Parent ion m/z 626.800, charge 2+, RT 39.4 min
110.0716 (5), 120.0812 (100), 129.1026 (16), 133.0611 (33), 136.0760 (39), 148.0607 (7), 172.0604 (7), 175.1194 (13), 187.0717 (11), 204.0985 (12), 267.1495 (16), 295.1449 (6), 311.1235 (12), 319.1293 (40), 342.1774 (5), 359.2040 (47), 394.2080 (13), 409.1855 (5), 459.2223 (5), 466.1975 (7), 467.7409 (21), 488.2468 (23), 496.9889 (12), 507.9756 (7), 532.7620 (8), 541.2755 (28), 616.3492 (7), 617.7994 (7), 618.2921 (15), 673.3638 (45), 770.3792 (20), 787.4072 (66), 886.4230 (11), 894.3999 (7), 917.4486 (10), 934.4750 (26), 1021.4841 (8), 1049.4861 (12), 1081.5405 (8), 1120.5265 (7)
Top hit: [+42.0106]-EFFNGKEPSR [99%]
Molecular formula: C56H81N15O18; Theoretical neutral mass: 1251.5884 Da; Measured neutral mass: 1251.585 Da
Marked peaks: immonium F at 120.0812, y7 at 787.4072, y3 at 359.2040, y6 at 673.3638, b2 at 319.1293, y9^2 at 541.2755, y8 at 934.4750, y4 at 488.2468, y8^2 at 467.7409, y7-17 at 770.3792, int. FF-28 at 267.1495, parent-17^2 at 618.2921, y7^2 at 394.2080, y1 at 175.1194, y8-17 at 917.4486, y9 at 1081.5405, y9-17^2 at 532.7620, b1 at 172.0604, b7 at 894.3999, parent-18^2 at 617.7994, b3 at 466.1975, int. FF at 295.1449, y3-17 at 342.1774, int. FFN at 409.1855

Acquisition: Material from Homo sapiens was analysed. The sample was digested using trypsin. How were the ions fragmented? By HCD.